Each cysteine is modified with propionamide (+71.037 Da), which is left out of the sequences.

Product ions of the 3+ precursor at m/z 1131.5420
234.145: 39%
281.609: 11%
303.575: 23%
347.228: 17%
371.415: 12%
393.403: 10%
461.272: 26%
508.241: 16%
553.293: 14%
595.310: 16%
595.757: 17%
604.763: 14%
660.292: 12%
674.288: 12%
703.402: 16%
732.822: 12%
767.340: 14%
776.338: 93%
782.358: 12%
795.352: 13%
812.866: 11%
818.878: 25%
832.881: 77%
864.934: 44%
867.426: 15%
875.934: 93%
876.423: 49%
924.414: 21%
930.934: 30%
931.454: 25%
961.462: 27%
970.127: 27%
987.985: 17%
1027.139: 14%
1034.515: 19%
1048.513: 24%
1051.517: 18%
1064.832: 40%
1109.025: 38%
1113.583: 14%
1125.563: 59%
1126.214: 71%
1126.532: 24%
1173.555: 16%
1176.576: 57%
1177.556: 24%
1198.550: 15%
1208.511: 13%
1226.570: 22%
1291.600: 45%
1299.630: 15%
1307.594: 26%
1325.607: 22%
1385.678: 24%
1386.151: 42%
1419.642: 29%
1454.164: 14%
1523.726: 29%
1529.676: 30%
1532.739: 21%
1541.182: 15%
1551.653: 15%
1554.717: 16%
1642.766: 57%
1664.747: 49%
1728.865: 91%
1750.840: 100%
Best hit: not identified

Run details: The sample material stems from Bos taurus. The sample: strain: German Holstein; material: kidney cortex and medulla; medium: total mixed ration, 15% crude protein. The proteins were cleaved with trypsin. Instrument of acquisition: Q Exactive HF.